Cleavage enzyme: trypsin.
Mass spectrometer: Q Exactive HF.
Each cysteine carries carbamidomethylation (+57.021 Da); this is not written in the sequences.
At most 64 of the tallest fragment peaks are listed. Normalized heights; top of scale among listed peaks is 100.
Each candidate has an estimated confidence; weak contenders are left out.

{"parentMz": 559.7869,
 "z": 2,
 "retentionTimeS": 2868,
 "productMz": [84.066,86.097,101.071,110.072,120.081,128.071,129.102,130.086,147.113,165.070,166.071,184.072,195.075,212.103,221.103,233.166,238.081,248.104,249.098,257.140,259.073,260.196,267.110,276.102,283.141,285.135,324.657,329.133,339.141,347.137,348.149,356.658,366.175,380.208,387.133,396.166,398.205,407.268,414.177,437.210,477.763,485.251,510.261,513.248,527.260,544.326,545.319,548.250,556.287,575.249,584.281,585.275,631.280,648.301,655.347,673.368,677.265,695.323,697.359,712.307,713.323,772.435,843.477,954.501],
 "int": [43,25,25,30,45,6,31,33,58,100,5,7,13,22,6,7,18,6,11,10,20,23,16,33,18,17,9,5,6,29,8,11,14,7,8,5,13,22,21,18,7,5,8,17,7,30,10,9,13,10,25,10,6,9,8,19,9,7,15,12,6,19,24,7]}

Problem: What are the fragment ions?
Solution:
ion	m/z
y1	147.113
y2	260.196
y3	407.268
y4	544.326
y5	673.368
y6	772.435
y7	843.477
b2	276.102
b3	347.137
b5	575.249
b6	712.307
b6^2	356.658
y1-H2O	129.102
y1-NH3	130.086
y8-NH3	954.501
b2-CH4SO	212.103
b2-NH3	259.073
b3-CH4SO	283.141
b6-NH3^2	348.149
a2	248.104
int EH-H2O	249.098
int HF-CO	257.140
int EH	267.110
int HF	285.135
int VEH	366.175
int EHF-H2O	396.166
int EHF	414.177
int VEHF	513.248
int EHFI	527.260
immonium L/I	86.097
immonium Q	101.071
immonium H	110.072
immonium F	120.081

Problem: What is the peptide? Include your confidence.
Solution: {"M[+15.9949]QAVEHFIK": 0.99}

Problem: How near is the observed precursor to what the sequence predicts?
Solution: Against the calculated m/z of 559.7868, the error is +0.2 ppm.